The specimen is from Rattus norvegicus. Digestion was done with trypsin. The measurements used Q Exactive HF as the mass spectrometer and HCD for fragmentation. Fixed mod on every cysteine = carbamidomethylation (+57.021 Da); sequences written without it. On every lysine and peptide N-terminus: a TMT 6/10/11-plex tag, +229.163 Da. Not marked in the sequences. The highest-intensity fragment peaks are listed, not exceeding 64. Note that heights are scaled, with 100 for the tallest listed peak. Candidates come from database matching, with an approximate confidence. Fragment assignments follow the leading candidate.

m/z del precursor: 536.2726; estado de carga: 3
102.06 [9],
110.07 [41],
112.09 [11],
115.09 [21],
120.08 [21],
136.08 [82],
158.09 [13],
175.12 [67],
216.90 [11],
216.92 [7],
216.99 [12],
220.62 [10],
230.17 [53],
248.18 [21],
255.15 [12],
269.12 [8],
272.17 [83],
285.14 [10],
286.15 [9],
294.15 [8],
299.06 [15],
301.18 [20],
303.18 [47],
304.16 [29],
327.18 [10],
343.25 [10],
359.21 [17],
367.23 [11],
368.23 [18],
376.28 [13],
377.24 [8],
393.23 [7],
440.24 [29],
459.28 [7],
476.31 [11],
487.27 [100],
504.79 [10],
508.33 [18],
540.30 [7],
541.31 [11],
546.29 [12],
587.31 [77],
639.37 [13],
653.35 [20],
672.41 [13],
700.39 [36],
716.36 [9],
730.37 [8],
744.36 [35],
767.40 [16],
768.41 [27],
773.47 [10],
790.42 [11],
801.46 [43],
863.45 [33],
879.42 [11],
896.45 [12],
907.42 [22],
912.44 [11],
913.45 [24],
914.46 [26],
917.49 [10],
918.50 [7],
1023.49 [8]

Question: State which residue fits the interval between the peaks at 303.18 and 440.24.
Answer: Gap 137.06: histidine (H), residue mass 137.06.

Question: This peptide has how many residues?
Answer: Length: 10 residues.

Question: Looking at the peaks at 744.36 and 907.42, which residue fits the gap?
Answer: A gap of 163.06 fits tyrosine (Y), residue mass 163.06.

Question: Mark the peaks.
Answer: 175.12: y1 +R, 303.18: y2 +Q, 440.24: y3 +H, 220.62: y3 2+, 587.31: y4 +F, 294.15: y4 2+, 700.39: y5 +I, 863.45: y6 +Y, 1023.49: y7 +C, 359.21: b1 +E, 487.27: b2 +Q, 744.36: b4 +PC, 907.42: b5 +Y, 158.09: y1-NH3, 286.15: y2-NH3, 459.28: a2, 716.36: a4, 879.42: a5, 285.14: internal FH, 102.06: Imm-E, 110.07: Imm-H, 112.09: Imm-R-NH3, 120.08: Imm-F, 136.08: Imm-Y, 230.17: cleaved tag

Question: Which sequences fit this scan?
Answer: EQPCYIFHQR, 0.99

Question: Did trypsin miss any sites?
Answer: Missed sites: 0.

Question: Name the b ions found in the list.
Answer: b1, b2, b4 and b5.